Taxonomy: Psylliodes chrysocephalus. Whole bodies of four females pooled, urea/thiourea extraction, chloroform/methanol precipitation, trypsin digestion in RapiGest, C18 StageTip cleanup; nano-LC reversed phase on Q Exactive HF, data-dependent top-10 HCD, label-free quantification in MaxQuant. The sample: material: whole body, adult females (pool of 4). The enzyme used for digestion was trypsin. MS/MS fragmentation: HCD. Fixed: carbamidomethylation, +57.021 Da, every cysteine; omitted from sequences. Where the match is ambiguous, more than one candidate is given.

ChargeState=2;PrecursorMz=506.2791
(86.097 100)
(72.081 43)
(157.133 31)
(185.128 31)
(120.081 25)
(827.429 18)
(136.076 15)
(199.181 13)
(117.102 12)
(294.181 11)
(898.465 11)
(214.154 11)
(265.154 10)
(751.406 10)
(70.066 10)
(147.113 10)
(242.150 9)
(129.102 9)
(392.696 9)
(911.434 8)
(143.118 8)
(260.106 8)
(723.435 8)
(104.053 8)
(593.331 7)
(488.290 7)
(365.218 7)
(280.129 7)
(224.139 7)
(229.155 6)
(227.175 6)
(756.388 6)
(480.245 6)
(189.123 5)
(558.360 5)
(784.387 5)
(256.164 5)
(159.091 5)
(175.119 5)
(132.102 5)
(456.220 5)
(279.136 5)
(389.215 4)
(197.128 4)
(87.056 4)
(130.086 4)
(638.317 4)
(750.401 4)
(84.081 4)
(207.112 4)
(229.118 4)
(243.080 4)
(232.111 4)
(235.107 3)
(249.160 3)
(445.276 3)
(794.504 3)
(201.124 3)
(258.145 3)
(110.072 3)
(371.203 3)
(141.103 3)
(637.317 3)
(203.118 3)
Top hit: IAAYIDAFK (99%)
Mods: none | Chemical formula: C49H74N10O13 | Intensity explained: 52% | Cleavages seen: 8 of 8 | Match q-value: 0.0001 | Organism: Psylliodes chrysocephalus
Labelled peaks: 84.081: imm. K-NH3, 86.097: imm. L/I, 120.081: imm. F, 129.102: y1-H2O, 130.086: y1-NH3, 136.076: imm. Y, 147.113: y1, 157.133: a2, 185.128: b2, 201.124: internal-ID-CO, 207.112: internal-AY-CO, 229.118: internal-ID, 232.111: y4-NH3(2+), 235.107: internal-AY, 256.164: b3, 294.181: y2, 365.218: y3, 480.245: y4, 593.331: y5, 756.388: y6, 827.429: y7, 898.465: y8